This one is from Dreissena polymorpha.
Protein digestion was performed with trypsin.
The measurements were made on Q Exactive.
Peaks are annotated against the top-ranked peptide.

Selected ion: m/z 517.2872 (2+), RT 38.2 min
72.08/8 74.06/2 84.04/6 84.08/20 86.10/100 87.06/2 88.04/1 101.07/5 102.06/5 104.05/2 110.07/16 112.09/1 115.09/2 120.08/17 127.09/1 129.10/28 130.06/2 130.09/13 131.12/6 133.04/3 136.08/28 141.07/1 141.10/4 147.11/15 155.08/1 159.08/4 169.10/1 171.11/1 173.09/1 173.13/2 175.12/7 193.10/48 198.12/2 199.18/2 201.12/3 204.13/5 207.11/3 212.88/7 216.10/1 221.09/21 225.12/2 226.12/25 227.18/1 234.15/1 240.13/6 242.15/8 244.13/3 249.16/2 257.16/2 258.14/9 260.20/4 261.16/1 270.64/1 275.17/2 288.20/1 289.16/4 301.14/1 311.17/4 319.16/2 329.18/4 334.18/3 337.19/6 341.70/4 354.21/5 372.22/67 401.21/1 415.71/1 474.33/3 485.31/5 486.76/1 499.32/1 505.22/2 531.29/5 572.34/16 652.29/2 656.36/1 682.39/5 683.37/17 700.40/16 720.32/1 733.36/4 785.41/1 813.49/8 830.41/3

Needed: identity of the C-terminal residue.
Lysine [K].

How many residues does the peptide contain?
The peptide has 9 residues.

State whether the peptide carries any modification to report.
No reportable modification.

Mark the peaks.
84.04 imm Q-17, 84.08 imm K-17, 86.10 imm L/I, 101.07 imm Q, 129.10 y1-18, 130.09 y1-17, 136.08 imm Y, 147.11 y1, 173.13 internal SL-28, 193.10 a2, 198.12 internal PQ-28, 201.12 internal SL, 216.10 internal QS, 221.09 b2, 226.12 internal PQ, 242.15 internal IQ, 257.16 y2-18, 258.14 y2-17, 275.17 y2, 311.17 internal IQS-18, 329.18 internal IQS, 334.18 b3, 341.70 y6-18^2+, 354.21 y3-18, 372.22 y3, 485.31 y4, 572.34 y5, 682.39 y6-18, 683.37 y6-17, 700.40 y6

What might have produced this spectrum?
GYIQSLPQK (confident)
Likely co-fragmented peptide: KRIEEELFADDGK (3+, m/z 517.27): 204.13 y2, 319.16 y3, 505.22 y5, 652.29 y6, 785.41 b6